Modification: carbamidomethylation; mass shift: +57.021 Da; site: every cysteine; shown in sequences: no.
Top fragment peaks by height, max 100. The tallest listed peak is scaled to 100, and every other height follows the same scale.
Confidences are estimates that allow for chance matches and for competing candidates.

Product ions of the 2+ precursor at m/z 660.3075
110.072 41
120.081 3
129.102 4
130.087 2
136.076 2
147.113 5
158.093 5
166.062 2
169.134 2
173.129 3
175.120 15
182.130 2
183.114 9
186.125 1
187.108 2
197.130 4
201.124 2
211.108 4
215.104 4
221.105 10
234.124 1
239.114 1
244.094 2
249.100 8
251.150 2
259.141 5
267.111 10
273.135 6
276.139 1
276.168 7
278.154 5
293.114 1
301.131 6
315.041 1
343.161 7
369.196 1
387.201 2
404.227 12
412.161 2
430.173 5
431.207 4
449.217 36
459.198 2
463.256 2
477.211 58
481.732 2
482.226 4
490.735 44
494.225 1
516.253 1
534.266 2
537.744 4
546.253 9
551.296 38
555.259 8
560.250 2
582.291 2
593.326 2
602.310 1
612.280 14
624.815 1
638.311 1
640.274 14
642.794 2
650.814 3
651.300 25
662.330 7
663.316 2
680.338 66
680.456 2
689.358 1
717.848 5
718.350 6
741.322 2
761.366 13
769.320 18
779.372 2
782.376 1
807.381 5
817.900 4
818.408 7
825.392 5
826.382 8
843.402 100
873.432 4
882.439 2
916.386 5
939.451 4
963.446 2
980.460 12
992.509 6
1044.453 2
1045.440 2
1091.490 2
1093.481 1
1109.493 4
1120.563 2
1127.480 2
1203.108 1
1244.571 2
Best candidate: [Gln->pyro-Glu]-QVEHYEFQTR
Match confidence: 99%
Close rivals: -
Modified residues: cyclisation to pyroglutamate on the N-terminus; Elemental formula: C59H82N16O19; Calculated monoisotopic mass: 1318.5942 Da; Error: +4.7 ppm; Bonds covered: 8 of 9; Species: Homo sapiens; Precursor neutral mass: 1318.600 Da; Residues whose order the peaks leave open: Q1-V2
Assignments:
* 110.072 = immonium H
* 120.081 = immonium F
* 136.076 = immonium Y
* 158.093 = y1-NH3
* 175.120 = y1
* 183.114 = a2
* 211.108 = b2
* 239.114 = internal-EH-CO
* 249.100 = internal-EH-H2O
* 259.141 = y2-NH3
* 267.111 = internal-EH
* 273.135 = internal-HY-CO
* 276.168 = y2
* 293.114 = internal-YE
* 301.131 = internal-HY
* 387.201 = y3-NH3
* 404.227 = y3
* 412.161 = internal-EHY-H2O
* 430.173 = internal-EHY
* 449.217 = a4
* 459.198 = b4-H2O
* 477.211 = b4
* 481.732 = y7-H2O++
* 482.226 = y7-NH3++
* 490.735 = y7++
* 534.266 = y4-NH3
* 546.253 = y8-H2O++
* 551.296 = y4
* 555.259 = y8++
* 612.280 = a5
* 640.274 = b5
* 651.300 = precursor-H2O++
* 662.330 = y5-H2O
* 663.316 = y5-NH3
* 680.338 = y5
* 741.322 = a6
* 769.320 = b6
* 825.392 = y6-H2O
* 826.382 = y6-NH3
* 843.402 = y6
* 916.386 = b7
* 980.460 = y7
* 1044.453 = b8
* 1091.490 = y8-H2O
* 1127.480 = b9-H2O

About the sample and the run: The sample material stems from Homo sapiens. MS2 fragmentation method: HCD.